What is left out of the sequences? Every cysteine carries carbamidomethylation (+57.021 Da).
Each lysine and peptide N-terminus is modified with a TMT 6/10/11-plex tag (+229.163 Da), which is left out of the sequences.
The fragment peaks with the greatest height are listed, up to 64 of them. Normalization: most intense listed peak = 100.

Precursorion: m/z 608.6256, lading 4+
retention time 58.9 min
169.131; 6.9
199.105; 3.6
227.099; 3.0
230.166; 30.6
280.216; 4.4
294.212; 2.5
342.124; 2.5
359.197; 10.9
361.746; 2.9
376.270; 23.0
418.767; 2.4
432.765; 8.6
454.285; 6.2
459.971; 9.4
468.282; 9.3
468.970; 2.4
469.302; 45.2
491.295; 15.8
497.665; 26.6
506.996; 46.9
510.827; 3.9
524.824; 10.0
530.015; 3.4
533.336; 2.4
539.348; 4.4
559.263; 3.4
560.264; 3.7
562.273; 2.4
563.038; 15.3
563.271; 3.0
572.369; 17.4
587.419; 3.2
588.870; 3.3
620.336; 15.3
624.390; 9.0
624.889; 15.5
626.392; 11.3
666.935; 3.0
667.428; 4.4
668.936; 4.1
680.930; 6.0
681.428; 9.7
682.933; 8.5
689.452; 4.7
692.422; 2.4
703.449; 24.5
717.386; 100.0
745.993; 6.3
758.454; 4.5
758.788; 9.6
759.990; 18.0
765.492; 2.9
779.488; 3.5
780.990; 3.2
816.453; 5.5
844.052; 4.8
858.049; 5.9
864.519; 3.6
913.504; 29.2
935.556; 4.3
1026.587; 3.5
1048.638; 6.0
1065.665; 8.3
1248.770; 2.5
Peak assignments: 717.386 = y4, 506.996 = b7+++, 469.302 = b6+++, 230.166 = tag ion, 913.504 = y6, 703.449 = b6++, 376.270 = y1, 759.990 = b7++, 572.369 = b9+++, 491.295 = y2, 620.336 = y3, 359.197 = y4++, 524.824 = b5++, 468.282 = b4++, 432.765 = b3++, 1048.638 = b5, 858.049 = b9++, 816.453 = y5, 539.348 = b8+++, 935.556 = b4, 199.105 = internal PE-CO, 864.519 = b3, 1026.587 = y7, 587.419 = b1, 227.099 = internal PE, 342.124 = internal PED, 294.212 = b1++, 692.422 = y8++
Putative IDs:
#1 KYNALKIPVPEDK - near certain
Precursor mass error: -11.9 ppm; Share of listed intensity explained: 67%; Cleavages seen: 11 of 12; Taxon: Mus musculus; Precursor neutral mass: 2430.473 Da; Stretches of unproven order: Y2-N3

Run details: Sample organism: Mus musculus. Conditions of this sample: run type: fraction series; material: striatum; mixed conditions: vehicle + L-dopa and sitagliptin + L-dopa; fraction: fraction 01. The enzyme used for digestion was trypsin. The spectra come from Orbitrap Exploris 240, and fragmentation was by HCD.